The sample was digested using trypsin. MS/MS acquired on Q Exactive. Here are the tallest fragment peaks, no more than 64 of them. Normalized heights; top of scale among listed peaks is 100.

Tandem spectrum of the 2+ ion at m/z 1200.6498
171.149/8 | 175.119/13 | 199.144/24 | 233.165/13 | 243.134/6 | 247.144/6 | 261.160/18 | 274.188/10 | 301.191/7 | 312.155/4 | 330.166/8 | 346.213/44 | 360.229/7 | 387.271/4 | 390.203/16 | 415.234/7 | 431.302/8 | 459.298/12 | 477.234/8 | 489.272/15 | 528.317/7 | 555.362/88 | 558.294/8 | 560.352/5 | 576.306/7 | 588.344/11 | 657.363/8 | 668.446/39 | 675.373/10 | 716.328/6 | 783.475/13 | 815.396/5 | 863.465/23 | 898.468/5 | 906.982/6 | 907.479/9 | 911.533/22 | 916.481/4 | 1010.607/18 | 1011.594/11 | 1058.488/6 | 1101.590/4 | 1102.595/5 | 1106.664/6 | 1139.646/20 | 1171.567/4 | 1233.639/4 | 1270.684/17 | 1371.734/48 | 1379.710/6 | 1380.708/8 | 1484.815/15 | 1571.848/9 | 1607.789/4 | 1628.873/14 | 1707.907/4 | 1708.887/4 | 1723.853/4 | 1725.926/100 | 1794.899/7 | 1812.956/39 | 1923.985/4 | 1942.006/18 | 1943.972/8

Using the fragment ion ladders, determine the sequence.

The precursor ion (m/z 1200.6498, charge 2+) has a neutral mass of 2399.285 Da.

y series, read from the C-terminus, starting from water plus a proton (19.018):
y1 175.119: +156.101 = R
y2 274.188: +99.069 = V
y3 387.271: +113.083 = L/I
y5 555.362: +168.091 = a gap (could be A + P, in either order)
y6 668.446: +113.084 = L/I
y7 783.475: +115.029 = D
y8 911.533: +128.058 = Q
y9 1010.607: +99.074 = V
y10 1139.646: +129.039 = E
y11 1270.684: +131.038 = M
y12 1371.734: +101.050 = T
y13 1484.815: +113.081 = L/I
y14 1571.848: +87.033 = S
y15 1628.873: +57.025 = G
y16 1725.926: +97.053 = P
y17 1812.956: +87.030 = S
y18 1942.006: +129.050 = E
Mass difference, last y ion to MH+: 458.29 = an unresolved gap

b series | from N-terminus | start H+ (1.007):
b2 199.144: +198.137 = perhaps V + V
b3 346.213: +147.069 = F
b4 459.298: +113.085 = L/I
b5 588.344: +129.046 = E
b6 675.373: +87.029 = S
b ion 916.481: +241.108 = an unresolved gap

These singly charged ions give only part of the sequence: [198.137]FLESPGSLTMEVQDL[168.091]LVR. Read L as L or I.

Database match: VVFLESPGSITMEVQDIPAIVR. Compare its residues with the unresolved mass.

The gap of 198.137 is VV, calculated 198.137.
The gap of 168.091 is PA, calculated 168.090.
Its calculated mass is 2399.277 Da, and the precursor gives 2399.285.

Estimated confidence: firm
Peak assignments:
y16: 1725.926
y5: 555.362
y12: 1371.734
b3: 346.213
y17: 1812.956
y6: 668.446
b2: 199.144
y16++: 863.465
y8: 911.533
y10: 1139.646
y9: 1010.607
y18: 1942.006
FL internal: 261.160
y11: 1270.684
FLE internal: 390.203
VFLE internal: 489.272
y13: 1484.815
y15: 1628.873
y7: 783.475
FL-CO internal: 233.165
y1: 175.119
b4: 459.298
b5: 588.344
y9 isotope: 1011.594
b6: 675.373
y2: 274.188
y17++ isotope: 907.479
y14: 1571.848
b6-H2O: 657.363
FLES internal: 477.234
a4: 431.302
LES internal: 330.166
a2: 171.149
VFL internal: 360.229
y17++: 906.982
LE internal: 243.134
VF internal: 247.144
b9-H2O: 898.468
a5: 560.352
y20++: 1101.590
y3: 387.271
y18-H2O: 1923.985
y16-NH3: 1708.887
b9: 916.481
y16-H2O: 1707.907
LES-H2O internal: 312.155